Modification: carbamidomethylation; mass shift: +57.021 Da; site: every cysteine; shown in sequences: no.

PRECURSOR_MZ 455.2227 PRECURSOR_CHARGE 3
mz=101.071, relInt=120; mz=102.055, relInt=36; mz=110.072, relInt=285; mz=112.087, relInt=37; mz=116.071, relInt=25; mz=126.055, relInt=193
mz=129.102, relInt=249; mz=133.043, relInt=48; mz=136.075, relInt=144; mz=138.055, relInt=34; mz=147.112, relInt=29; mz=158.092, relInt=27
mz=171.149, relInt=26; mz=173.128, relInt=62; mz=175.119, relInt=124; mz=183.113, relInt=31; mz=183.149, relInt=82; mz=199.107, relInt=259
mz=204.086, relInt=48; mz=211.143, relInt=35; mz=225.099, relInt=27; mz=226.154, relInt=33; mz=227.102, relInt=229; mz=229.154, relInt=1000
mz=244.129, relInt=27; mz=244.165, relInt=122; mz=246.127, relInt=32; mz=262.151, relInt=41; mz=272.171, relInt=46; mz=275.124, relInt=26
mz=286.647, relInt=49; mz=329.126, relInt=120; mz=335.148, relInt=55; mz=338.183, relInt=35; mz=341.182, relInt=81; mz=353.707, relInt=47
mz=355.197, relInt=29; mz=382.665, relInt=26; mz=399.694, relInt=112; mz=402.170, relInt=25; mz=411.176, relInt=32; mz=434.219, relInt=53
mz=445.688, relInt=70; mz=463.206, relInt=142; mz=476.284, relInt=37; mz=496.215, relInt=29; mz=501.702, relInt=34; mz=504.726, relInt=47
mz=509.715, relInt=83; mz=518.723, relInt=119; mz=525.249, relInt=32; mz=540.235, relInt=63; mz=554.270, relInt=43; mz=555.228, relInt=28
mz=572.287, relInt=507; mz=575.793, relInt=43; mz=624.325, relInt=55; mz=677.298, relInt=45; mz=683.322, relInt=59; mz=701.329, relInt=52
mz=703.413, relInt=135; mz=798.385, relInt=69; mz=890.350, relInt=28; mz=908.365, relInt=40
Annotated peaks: 229.154 (y2 +PL) | 540.235 (b4) | 677.298 (b5 +H) | 382.665 (b6++ +S) | 411.176 (b7++ +G) | 908.365 (b8 +S) | 518.723 (b9++ +Q) | 211.143 (y2-H2O) | 402.170 (b7-H2O++) | 445.688 (b8-H2O++) | 509.715 (b9-H2O++) | 101.071 (Imm-Q) | 110.072 (Imm-H) | 133.043 (Imm-C(cam))
Potential peptides:
* KNCHHSGSQVPL	almost certain
Elemental formula: C56H90N20O18S
Calculated mass: 1362.6463 Da
Explained intensity: 34%
Species: Homo sapiens
Measured neutral mass: 1362.646 Da

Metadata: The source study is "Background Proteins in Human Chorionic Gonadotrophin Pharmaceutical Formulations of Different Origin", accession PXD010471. The sample under study is from Homo sapiens. Proteins were cut into peptides with trypsin. Spectra from Q Exactive, fragmentation method HCD.